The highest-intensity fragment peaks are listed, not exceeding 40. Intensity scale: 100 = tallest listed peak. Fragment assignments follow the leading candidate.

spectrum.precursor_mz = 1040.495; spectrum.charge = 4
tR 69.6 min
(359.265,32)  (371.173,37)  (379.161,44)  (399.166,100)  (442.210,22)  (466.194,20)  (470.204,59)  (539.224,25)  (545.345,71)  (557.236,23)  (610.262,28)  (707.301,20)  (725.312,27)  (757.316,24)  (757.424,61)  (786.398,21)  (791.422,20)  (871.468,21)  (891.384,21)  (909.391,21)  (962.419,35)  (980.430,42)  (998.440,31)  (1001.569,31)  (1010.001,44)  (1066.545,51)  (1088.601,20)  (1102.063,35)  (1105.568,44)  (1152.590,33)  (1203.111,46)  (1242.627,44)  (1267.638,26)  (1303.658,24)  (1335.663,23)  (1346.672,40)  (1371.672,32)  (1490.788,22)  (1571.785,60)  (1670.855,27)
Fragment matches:
359.265,y3
545.345,y4
757.424,y6
871.468,y7
1105.568,y9
1242.627,y10
1371.672,y11
1571.785,y13
786.398,y13++
1670.855,y14
1010.001,y17++
1066.545,y18++
1102.063,y19++
1152.590,y20++
1203.111,y21++
1267.638,y22++
1346.672,y24++
379.161,b3
466.194,b4
725.312,b7
998.440,b10
707.301,b7-H2O
909.391,b9-H2O
980.430,b10-H2O
399.166,int. PDW
470.204,int. APDW
557.236,int. PDWAS
Candidate: TNYSTSATTAPDWASAETTALNSFVSLEHSFNPDWVIK (confidence 99%)
Chemical formula: C186H272N46O63; Calculated mass: 4157.9494 Da; Share of listed intensity explained: 76%; Backbone bonds with an ion: 20 of 37; Species: Aliivibrio salmonicida

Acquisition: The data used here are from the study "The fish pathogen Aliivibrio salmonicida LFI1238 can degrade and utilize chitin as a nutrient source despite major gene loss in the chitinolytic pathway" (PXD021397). The sample derives from Aliivibrio salmonicida LFI1238. The sample: strain: LFI1238; medium: minimal medium with 1% beta-chitin as sole carbon source; time: mid-exponential phase. Enzyme used for proteolysis: trypsin. Setup: Q Exactive, HCD.